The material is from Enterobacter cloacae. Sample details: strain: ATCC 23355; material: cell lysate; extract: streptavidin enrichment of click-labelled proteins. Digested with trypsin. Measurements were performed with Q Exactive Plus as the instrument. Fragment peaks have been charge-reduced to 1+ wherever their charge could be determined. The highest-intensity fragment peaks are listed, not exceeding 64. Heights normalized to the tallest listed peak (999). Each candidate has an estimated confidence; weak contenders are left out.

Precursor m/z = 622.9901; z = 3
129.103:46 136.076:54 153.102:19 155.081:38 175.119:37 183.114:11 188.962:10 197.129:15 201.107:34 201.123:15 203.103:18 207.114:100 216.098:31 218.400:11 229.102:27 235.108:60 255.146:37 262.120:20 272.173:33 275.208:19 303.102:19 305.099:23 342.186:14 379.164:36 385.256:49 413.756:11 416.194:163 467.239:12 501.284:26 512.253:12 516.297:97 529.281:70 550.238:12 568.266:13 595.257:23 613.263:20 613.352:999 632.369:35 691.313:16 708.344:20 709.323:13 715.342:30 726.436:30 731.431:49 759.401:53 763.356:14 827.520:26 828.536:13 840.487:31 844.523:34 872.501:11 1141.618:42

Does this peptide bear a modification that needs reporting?
No reportable modification.

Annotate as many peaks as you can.
136.08 is imm(Y), 155.08 is PG internal, 175.12 is y1, 201.11 is PM-CO internal, 207.11 is a2, 216.10 is TN internal, 229.10 is PM internal, 235.11 is b2, 255.15 is y2-NH3, 262.12 is FN internal, 272.17 is y2, 342.19 is IPM internal, 379.16 is TNY internal, 385.26 is y3, 416.19 is PGFN internal, 516.30 is y4, 529.28 is PGFNI internal, 595.26 is b5-H2O, 613.26 is b5, 613.35 is y5, 708.34 is b6-H2O, 709.32 is b6-NH3, 726.44 is y6, 840.49 is y7, 1141.62 is y10

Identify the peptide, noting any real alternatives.
SFTNYLPGFNIPMLPR 99%

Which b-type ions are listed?
b2 and b5.